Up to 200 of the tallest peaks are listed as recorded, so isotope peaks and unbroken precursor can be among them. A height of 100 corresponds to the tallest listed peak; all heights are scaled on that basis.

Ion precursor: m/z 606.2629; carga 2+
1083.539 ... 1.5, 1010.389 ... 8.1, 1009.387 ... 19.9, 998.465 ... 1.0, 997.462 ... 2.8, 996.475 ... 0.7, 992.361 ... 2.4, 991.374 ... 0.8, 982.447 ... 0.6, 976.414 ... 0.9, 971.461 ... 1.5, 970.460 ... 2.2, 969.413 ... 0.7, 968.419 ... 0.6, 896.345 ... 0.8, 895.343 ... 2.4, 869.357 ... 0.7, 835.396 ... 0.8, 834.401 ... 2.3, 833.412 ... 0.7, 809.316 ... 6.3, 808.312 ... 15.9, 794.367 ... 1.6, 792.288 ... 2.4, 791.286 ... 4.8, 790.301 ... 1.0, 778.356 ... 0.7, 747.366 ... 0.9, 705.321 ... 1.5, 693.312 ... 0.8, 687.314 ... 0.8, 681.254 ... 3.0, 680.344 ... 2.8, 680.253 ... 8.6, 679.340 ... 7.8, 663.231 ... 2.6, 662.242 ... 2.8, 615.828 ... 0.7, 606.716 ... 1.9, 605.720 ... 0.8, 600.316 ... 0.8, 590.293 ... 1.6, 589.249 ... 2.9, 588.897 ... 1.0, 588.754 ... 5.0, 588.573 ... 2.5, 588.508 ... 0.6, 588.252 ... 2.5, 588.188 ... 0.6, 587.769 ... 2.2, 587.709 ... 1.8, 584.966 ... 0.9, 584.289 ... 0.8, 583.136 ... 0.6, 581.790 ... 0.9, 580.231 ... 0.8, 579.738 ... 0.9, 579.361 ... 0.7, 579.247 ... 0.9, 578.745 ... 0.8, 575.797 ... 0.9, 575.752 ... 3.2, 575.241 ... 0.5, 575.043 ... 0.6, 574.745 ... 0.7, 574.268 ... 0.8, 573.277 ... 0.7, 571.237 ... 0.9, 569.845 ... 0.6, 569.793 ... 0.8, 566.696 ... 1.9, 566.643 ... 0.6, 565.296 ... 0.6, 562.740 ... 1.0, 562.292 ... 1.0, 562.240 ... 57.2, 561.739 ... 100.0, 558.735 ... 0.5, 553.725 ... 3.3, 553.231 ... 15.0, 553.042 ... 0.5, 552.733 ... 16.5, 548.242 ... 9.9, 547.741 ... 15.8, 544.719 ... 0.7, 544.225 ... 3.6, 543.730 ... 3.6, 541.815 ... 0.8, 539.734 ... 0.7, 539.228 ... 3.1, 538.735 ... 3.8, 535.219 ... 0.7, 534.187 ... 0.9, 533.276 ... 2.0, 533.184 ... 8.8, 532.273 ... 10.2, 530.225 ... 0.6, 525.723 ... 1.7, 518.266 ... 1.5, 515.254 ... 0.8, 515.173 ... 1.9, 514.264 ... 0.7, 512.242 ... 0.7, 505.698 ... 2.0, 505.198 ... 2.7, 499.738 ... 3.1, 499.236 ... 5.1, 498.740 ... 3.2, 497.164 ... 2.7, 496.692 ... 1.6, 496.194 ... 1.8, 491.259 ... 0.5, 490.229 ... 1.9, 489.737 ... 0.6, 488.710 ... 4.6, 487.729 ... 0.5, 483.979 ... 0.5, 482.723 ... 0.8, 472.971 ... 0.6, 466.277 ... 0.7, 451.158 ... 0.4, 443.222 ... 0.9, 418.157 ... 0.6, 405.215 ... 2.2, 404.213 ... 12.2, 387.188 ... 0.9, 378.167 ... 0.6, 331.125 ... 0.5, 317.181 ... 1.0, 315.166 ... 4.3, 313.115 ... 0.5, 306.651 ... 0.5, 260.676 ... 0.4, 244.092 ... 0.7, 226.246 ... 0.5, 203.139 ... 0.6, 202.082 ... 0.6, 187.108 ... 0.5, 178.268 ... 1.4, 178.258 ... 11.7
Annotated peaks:
m/z 203.139: y_2
m/z 244.092: b_2
m/z 313.115: b_3-H2O
m/z 315.166: SNI internal
m/z 317.181: y_3
m/z 331.125: b_3
m/z 387.188: y_4-NH3
m/z 404.213: y_4
m/z 405.215: y_4 isotope
m/z 418.157: b_4
m/z 514.264: y_5-H2O
m/z 515.173: b_5-H2O
m/z 532.273: y_5
m/z 533.184: b_5
m/z 533.276: y_5 isotope
m/z 534.187: b_5 isotope
m/z 662.242: b_6-H2O
m/z 663.231: b_6-NH3
m/z 679.340: y_6
m/z 680.253: b_6
m/z 680.344: y_6 isotope
m/z 681.254: b_6 isotope
m/z 790.301: b_7-H2O
m/z 791.286: b_7-NH3
m/z 792.288: b_7-NH3 isotope
m/z 794.367: y_7
m/z 808.312: b_7
m/z 809.316: b_7 isotope
m/z 895.343: b_8
m/z 896.345: b_8 isotope
m/z 991.374: b_9-H2O
m/z 992.361: b_9-NH3
m/z 1009.387: b_9
m/z 1010.389: b_9 isotope
ID: ENSSDFQSNIA
Est. probability: 0.99
Close rivals: none
Calculated monoisotopic mass: 1210.5102 Da
Mass error: +0.9 ppm
Explained intensity: 28%
Bond coverage: 8 of 10
From protein: Heterogeneous nuclear ribonucleoprotein H (HNRNPH1, P31943)
Taxon: Homo sapiens
Precursor neutral mass: 1210.511 Da

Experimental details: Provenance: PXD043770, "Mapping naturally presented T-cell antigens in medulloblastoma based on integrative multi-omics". Species: Homo sapiens. Recorded for this sample: material: brain tumor tissue; clinical group: medulloblastoma; extract: HLA class I immunoprecipitation (W6/32). These peptides were analyzed without prior protease digestion. Measured on Orbitrap Fusion Lumos (CID).